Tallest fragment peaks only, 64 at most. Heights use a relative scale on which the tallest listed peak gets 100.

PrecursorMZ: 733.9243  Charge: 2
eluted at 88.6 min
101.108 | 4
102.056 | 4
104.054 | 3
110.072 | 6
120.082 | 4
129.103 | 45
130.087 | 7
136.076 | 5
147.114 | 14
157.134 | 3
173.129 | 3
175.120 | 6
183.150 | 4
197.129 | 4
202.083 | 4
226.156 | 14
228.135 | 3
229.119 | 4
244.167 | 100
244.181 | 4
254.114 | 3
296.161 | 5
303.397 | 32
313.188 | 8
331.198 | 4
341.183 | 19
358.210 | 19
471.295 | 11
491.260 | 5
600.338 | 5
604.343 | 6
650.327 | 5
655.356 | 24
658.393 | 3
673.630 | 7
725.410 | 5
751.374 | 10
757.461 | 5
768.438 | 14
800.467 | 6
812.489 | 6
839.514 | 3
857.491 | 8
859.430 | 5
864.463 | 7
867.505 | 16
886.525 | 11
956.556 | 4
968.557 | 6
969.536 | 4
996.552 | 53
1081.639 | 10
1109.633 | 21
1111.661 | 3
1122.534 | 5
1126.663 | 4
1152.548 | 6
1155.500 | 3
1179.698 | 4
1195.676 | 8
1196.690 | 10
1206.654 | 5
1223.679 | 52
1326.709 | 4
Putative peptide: RVQGVDLVEINPK, very strong
Calculated mass: 1465.8253 Da; Share of listed intensity explained: 69%; Measured neutral mass: 1465.834 Da; Order not fixed by the main ion series: R1-D6
Peaks accounted for:
mz,ion
101.108,imm(K)
102.056,imm(E)
129.103,y(1)-H2O
130.087,y(1)-NH3
147.114,y(1)
226.156,y(2)-H2O
228.135,int. VQ
229.119,int. DL
244.167,y(2)
341.183,y(3)-NH3
358.210,y(3)
471.295,y(4)
600.338,y(5)
655.356,b(6)
725.410,prec-NH3 2+
768.438,b(7)
812.489,y(7)
839.514,a(8)
867.505,b(8)
968.557,a(9)
996.552,b(9)
1081.639,a(10)
1109.633,b(10)
1195.676,a(11)
1196.690,a(11) isotope
1206.654,b(11)-NH3
1223.679,b(11)

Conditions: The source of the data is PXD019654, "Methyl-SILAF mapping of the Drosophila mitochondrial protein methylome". Taxon: Drosophila melanogaster. The proteins were cleaved with trypsin. The peptide ions were fragmented by HCD.